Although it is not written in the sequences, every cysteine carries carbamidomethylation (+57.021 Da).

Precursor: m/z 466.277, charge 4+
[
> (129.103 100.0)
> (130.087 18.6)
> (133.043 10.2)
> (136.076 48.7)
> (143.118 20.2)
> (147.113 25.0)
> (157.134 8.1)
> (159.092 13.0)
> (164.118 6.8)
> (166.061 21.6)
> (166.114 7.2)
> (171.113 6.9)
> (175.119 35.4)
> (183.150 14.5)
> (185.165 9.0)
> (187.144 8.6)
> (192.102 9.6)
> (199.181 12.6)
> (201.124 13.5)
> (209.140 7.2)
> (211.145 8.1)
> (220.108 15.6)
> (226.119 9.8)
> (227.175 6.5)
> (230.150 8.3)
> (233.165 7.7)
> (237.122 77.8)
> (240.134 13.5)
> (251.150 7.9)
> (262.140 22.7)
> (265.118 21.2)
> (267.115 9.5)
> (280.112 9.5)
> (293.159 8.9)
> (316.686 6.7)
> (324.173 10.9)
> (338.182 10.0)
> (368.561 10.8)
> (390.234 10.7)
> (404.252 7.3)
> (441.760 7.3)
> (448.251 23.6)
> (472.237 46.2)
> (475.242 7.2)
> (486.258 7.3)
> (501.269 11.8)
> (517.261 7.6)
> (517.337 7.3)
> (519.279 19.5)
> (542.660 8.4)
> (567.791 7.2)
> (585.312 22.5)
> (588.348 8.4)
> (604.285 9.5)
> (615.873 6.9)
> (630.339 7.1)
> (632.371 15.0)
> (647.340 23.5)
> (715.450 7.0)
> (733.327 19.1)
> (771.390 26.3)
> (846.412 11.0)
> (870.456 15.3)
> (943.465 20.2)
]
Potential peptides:
1. VHLRPLKLDSALEKDK | 90%
Modified residues: none
Chemical formula: C83H144N24O24
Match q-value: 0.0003
Source protein: Mitochondrial inner membrane m-AAA protease component AFG3L2 (Afg3l2, Q8JZQ2)
Location: 488-503
Observed mass: 1861.079 Da
Explained peaks:
- 129.103: y_1-H2O
- 147.113: y_1
- 262.140: y_2
- 519.279: y_4
- 130.087: y_1-NH3
- 632.371: y_5
- 501.269: y_4-H2O
- 390.234: y_3
- 588.348: y_15^3
- 542.660: y_14^3
- 209.140: a_2
- 615.873: b_11^2
- 316.686: y_5^2

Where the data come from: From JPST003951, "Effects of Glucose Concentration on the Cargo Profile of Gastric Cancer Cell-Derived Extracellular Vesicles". The origin of the sample is Mus musculus. The study asks how glucose availability shapes the cargo of extracellular vesicles released by gastric cancer cells. GAN-KP mouse gastric cancer cells were cultured in normal glucose, high glucose or long-term high glucose (a model of chronic diabetes), and EVs from the conditioned media were profiled by proteomics and transcriptomics. EVs isolated from conditioned media of GAN-KP cells; proteins analysed by LC-MS/MS on a Q Exactive and searched against SwissProt Mus musculus. Sample conditions: strain: GAN-KP gastric cancer cells; material: extracellular vesicles from conditioned medium. Digestion: trypsin. The experiment used Q Exactive as its mass spectrometer.